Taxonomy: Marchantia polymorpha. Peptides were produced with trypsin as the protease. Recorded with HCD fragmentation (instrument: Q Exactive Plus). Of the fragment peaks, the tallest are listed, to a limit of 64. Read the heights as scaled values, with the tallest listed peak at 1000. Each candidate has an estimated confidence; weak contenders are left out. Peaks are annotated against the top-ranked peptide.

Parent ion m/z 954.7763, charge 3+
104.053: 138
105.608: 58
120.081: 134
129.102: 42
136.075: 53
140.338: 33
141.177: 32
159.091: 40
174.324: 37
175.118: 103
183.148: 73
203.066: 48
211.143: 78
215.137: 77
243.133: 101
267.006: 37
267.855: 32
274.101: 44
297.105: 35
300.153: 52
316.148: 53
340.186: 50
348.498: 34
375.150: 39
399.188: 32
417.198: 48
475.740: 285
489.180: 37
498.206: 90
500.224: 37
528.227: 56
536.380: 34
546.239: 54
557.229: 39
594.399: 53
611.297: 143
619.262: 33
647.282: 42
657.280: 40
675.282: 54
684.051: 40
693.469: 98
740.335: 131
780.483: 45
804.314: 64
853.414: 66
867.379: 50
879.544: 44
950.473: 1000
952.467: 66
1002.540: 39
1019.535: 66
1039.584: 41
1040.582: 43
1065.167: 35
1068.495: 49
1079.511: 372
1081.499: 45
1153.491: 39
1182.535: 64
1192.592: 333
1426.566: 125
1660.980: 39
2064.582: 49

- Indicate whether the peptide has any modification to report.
  Yes, the peptide carries carbamidomethylation on C22.

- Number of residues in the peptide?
  Its length is 24 residues.

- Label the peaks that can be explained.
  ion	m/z
immonium M	104.05
immonium F	120.08
immonium Y	136.08
y1	175.12
int. PL-CO	183.15
b2	203.07
int. PL	211.14
int. IT	215.14
int. LE	243.13
int. SAD	274.10
b3	316.15
int. LEP	340.19
int. TSAD	375.15
b4-H2O	399.19
b4	417.20
y7 2+	475.74
int. TEEE	489.18
y3	498.21
b5-H2O	528.23
b5	546.24
y4	611.30
a6	647.28
b6-H2O	657.28
b6	675.28
y5	740.34
b7	804.31
y6	853.41
y7	950.47
y8	1079.51
b10	1153.49
y9	1192.59
b13	1426.57

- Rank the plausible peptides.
  SDITEEETFTSADMILEPLELC[Carbamidomethyl]YR, secure, 99%

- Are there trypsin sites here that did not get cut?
  None were missed.